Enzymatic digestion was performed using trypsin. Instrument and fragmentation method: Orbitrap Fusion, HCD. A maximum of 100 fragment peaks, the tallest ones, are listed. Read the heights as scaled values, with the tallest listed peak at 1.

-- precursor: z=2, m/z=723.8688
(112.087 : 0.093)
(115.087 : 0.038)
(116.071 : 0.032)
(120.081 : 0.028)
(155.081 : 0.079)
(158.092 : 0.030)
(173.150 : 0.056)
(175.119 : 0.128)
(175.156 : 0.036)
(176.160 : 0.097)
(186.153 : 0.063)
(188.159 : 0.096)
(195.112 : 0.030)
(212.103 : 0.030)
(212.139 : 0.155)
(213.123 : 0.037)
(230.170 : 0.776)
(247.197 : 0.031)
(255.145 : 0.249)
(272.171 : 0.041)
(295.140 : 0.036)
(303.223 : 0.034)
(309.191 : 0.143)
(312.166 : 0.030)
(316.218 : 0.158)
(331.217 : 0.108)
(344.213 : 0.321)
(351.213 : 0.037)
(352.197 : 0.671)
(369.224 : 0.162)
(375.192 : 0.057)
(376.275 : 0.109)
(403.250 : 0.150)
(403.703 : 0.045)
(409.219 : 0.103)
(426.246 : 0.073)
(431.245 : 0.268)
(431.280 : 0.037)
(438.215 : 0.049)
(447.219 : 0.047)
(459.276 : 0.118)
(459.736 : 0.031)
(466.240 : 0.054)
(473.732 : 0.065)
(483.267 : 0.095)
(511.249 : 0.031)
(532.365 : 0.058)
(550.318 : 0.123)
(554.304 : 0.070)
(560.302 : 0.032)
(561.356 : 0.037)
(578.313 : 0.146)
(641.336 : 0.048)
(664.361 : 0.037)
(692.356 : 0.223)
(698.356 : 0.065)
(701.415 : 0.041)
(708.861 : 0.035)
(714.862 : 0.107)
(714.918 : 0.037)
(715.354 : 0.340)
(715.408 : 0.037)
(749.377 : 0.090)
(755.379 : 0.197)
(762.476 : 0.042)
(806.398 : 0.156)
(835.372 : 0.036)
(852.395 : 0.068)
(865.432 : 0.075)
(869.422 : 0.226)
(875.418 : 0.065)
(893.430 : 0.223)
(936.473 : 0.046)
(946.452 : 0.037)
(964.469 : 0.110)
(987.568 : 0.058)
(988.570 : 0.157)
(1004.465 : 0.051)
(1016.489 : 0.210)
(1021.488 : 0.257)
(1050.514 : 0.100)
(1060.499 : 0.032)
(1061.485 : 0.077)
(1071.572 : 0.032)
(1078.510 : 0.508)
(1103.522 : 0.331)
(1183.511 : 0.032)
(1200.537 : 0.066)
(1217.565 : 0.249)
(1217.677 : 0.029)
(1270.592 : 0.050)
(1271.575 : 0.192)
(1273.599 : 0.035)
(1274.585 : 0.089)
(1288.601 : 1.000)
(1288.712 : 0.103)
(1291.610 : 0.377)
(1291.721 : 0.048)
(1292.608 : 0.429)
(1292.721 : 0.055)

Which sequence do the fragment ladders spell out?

In neutral form, the 2+ precursor at m/z 723.8688 has a mass of 1445.723 Da.

Take water plus a proton (19.018) as the start and read the y series from the C-terminus:
y1 175.119: +156.101 = R
y2 272.171: +97.052 = P
y3 369.224: +97.053 = P
y4 426.246: +57.022 = G
y5 483.267: +57.021 = G
y6 554.304: +71.037 = A
y7 641.336: +87.032 = S
y8 698.356: +57.020 = G
y9 755.379: +57.023 = G
y10 869.422: +114.043 = N
y11 1016.489: +147.067 = F
y12 1103.522: +87.033 = S
Spacing between the final y ion and MH+: 343.21 = N with the terminal +229.16

Stepping through the b ions from the N-terminus, beginning from a proton (1.007):
b1 344.213: +343.206 = N with the terminal +229.16
b2 431.245: +87.032 = S
b3 578.313: +147.068 = F
b4 692.356: +114.043 = N
b5 749.377: +57.021 = G
b6 806.398: +57.021 = G
b7 893.430: +87.032 = S
b8 964.469: +71.039 = A
b9 1021.488: +57.019 = G
b10 1078.510: +57.022 = G
From the end of the b ladder to the whole peptide (MH+, less water): 350.21 = an unassigned stretch

Record: peptide (tmt)-NSFNGGSAGGPPR, matched; mass 1445.721 Da, calculated.

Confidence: near certain
Explained peaks:
mz,ion
112.087,R-NH3 immonium
120.081,F immonium
155.081,internal-GP
158.092,y1-NH3
175.119,y1
195.112,internal-PP
212.103,internal-GGP
230.170,cleaved tag
255.145,y2-NH3
272.171,y2
312.166,y7-H2O++
316.218,a1
344.213,b1
351.213,y3-H2O
352.197,y3-NH3
369.224,y3
403.250,a2
409.219,y4-NH3
426.246,y4
431.245,b2
466.240,y5-NH3
483.267,y5
550.318,a3
554.304,y6
560.302,b3-H2O
578.313,b3
641.336,y7
664.361,a4
692.356,b4
698.356,y8
714.862,precursor-H2O++
715.354,precursor-NH3++
749.377,b5
755.379,y9
806.398,b6
852.395,y10-NH3
865.432,a7
869.422,y10
875.418,b7-H2O
893.430,b7
936.473,a8
946.452,b8-H2O
964.469,b8
1004.465,b9-NH3
1016.489,y11
1021.488,b9
1050.514,a10
1060.499,b10-H2O
1061.485,b10-NH3
1078.510,b10
1103.522,y12